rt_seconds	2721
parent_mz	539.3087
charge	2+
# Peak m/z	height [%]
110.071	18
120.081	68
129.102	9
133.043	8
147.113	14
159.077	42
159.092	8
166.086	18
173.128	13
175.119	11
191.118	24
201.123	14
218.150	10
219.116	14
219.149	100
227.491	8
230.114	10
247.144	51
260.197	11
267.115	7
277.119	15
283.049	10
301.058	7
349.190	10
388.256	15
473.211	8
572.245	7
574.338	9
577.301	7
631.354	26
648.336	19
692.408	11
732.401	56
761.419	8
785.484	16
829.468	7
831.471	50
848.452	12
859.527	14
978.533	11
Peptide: VFVTGWGALK
Posterior probability: 0.99
Elemental formula: C53H80N12O12 | Theoretical neutral mass: 1076.6019 Da | Bonds covered: 8 of 9 | Neutral mass: 1076.603 Da | Order not shown by the fragments: G7-A8
Interpreted peaks: 219.149 is a2, 120.081 is imm. F, 732.401 is y7, 247.144 is b2, 831.471 is y8, 159.077 is int(TG), 631.354 is y6, 388.256 is y4, 201.123 is int(VT), 147.113 is y1, 173.128 is int(VT-CO), 978.533 is y9, 260.197 is y2, 129.102 is y1-H2O, 574.338 is y5, 159.092 is imm. W

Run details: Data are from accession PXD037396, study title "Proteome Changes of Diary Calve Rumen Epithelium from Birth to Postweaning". The material is from Bos taurus. The sample: strain: Holstein; material: rumen epithelium. Peptides were generated by digestion with trypsin. Fragmentation by HCD; spectra measured on Q Exactive HF.